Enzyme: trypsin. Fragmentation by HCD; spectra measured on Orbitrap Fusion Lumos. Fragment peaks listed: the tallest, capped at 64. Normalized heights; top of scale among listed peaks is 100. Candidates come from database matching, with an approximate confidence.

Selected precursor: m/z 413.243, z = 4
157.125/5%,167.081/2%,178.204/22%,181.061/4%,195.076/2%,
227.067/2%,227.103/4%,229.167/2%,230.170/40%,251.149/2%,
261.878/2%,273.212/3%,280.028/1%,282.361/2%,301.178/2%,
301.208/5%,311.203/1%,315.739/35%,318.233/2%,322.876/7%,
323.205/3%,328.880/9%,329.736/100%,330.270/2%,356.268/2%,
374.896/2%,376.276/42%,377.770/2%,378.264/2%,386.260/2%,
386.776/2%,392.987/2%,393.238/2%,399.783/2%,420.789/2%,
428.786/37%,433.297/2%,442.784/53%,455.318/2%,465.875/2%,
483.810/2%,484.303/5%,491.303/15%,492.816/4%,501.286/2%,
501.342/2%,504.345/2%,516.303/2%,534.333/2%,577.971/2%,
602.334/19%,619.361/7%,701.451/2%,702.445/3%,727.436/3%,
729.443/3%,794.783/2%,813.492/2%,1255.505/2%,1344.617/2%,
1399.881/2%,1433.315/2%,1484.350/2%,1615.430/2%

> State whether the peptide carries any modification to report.
Yes, it carries a TMT 6/10/11-plex tag on the N-terminus, a TMT 6/10/11-plex tag on K2, oxidation on M5 and a TMT 6/10/11-plex tag on K8.

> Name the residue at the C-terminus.
Residue: lysine (K).

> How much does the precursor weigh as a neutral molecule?
It is 1648.943 Da, since (m/z − 1.00728) × 4 gives that value.

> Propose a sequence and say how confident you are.
1. (+229.16)-AK(+229.16)PEM(+15.99)QDK(+229.16) - almost certain, 99%

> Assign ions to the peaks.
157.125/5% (?),167.081/2% (?),178.204/22% (?),181.061/4% (?),195.076/2% (?),
227.067/2% (?),227.103/4% (internal PE),229.167/2% (?),230.170/40% (whole tag),251.149/2% (?),
261.878/2% (?),273.212/3% (a(1)),280.028/1% (?),282.361/2% (?),301.178/2% (y(3)-H2O^2),
301.208/5% (b(1)),311.203/1% (?),315.739/35% (?),318.233/2% (?),322.876/7% (?),
323.205/3% (?),328.880/9% (?),329.736/100% (b(2)^2),330.270/2% (?),356.268/2% (?),
374.896/2% (?),376.276/42% (y(1)),377.770/2% (?),378.264/2% (b(3)^2),386.260/2% (?),
386.776/2% (?),392.987/2% (?),393.238/2% (?),399.783/2% (?),420.789/2% (?),
428.786/37% (?),433.297/2% (?),442.784/53% (b(4)^2),455.318/2% (internal K(+229.16)P),465.875/2% (?),
483.810/2% (?),484.303/5% (?),491.303/15% (y(2)),492.816/4% (?),501.286/2% (?),
501.342/2% (?),504.345/2% (?),516.303/2% (b(5)^2),534.333/2% (?),577.971/2% (?),
602.334/19% (y(3)-NH3),619.361/7% (y(3)),701.451/2% (?),702.445/3% (?),727.436/3% (?),
729.443/3% (?),794.783/2% (?),813.492/2% (?),1255.505/2% (?),1344.617/2% (?),
1399.881/2% (?),1433.315/2% (?),1484.350/2% (?),1615.430/2% (?)

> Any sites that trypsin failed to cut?
No.

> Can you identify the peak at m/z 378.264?
mz=378.264; ion=b(3)^2; description=the first 3 residues (AKP), charge 2+

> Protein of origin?
Intersectin-1 (Itsn1, Q9Z0R4), residues 695 to 702.